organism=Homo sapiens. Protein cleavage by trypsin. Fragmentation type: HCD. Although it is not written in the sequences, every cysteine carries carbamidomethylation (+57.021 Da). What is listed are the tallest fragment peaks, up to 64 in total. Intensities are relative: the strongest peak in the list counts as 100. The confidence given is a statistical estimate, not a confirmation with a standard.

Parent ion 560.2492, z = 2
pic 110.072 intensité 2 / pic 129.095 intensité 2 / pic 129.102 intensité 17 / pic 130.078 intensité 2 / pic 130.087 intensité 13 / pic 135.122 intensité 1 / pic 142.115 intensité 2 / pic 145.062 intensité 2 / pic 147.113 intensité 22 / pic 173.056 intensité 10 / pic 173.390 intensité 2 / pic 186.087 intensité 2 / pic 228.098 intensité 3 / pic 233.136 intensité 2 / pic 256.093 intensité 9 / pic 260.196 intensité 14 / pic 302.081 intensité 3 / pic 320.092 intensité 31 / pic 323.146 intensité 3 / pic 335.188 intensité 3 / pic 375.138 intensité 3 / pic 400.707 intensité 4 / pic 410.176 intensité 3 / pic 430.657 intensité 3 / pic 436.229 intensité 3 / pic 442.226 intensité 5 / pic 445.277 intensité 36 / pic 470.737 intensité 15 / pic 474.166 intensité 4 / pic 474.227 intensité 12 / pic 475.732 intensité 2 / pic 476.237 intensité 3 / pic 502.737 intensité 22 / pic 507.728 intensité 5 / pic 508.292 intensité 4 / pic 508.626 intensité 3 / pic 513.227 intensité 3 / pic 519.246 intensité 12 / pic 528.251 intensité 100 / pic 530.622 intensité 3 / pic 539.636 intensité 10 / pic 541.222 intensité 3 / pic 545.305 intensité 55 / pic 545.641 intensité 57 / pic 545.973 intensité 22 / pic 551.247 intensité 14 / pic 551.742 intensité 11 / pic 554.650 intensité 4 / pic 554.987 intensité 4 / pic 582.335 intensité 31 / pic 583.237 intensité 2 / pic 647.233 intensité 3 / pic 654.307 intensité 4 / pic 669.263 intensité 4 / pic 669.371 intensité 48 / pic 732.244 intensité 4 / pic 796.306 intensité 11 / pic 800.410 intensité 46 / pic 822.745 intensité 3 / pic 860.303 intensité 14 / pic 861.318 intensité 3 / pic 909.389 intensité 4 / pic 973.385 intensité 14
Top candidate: DGM[Oxidation]MSHGQLK
Conf.: high
PTMs: oxidation on M3
Precursor mass error: -0.9 ppm
Backbone bonds with an ion: 9 of 9
Species: Homo sapiens
Neutral mass: 1118.484 Da
Order not shown by the fragments: none
Annotation:
528.251	precursor-64^2+
669.371	y6
800.410	y7
445.277	y4
320.092	b3
582.335	y5
147.113	y1
502.737	y9^2+
129.102	y1-18
470.737	y9-64^2+
973.385	b9
551.247	precursor-18^2+
260.196	y2
860.303	b8
130.087	y1-17
474.227	y8^2+
796.306	b8-64
551.742	precursor-17^2+
173.056	b2
256.093	b3-64
442.226	y8-64^2+
909.389	b9-64
732.244	b7
400.707	y7^2+
474.166	b5-64
335.188	y6^2+
302.081	b3-18
323.146	internal HGQ
430.657	b8^2+
410.176	internal SHGQ
436.229	internal HGQL
186.087	internal GQ
110.072	H immonium
145.062	a2